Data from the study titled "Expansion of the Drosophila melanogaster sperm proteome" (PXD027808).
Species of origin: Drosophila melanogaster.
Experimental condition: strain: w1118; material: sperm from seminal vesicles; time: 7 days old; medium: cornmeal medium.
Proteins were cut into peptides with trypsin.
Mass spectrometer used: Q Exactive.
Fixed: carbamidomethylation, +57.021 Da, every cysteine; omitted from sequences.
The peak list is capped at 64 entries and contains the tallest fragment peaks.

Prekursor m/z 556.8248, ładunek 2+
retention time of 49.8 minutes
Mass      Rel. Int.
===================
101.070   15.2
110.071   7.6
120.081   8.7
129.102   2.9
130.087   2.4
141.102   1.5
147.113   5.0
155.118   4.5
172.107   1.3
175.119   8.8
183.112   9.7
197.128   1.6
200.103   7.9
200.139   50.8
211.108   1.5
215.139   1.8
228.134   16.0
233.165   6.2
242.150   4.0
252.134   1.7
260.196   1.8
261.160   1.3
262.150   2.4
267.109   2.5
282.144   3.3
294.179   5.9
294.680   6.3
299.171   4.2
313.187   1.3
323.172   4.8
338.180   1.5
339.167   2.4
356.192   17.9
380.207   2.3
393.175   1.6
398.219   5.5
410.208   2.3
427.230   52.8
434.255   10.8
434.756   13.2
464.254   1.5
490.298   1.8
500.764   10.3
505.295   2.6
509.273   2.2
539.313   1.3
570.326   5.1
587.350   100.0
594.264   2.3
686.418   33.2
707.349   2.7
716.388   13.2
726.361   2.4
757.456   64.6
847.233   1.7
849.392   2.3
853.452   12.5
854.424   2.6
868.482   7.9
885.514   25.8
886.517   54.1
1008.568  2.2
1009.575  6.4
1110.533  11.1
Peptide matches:
#1 NLQAVPTTIR 99%
Modifications: none
Chemical formula: C48H85N15O15
Mass error: +0.1 ppm
Cleavages seen: 6 of 9
Protein: Dynein heavy chain at 16F (Dhc16F, Q9VWZ3)
Order taken from the database: N1-L2, T7-I9
Peak annotations:
175.119 y1+
490.298 y4+
587.350 y5+
294.179 y5++
686.418 y6+
757.456 y7+
885.514 y8+
228.134 b2+
356.192 b3+
427.230 b4+
570.326 y5-NH3+
868.482 y8-NH3+
434.255 y8-H2O++
211.108 b2-NH3+
338.180 b3-H2O+
339.167 b3-NH3+
509.273 b5-NH3+
200.139 a2+
172.107 internal QA-CO
197.128 internal VP
200.103 internal QA
215.139 internal TI
242.150 internal LQ
299.171 internal QAV
313.187 internal LQA
101.070 imm. Q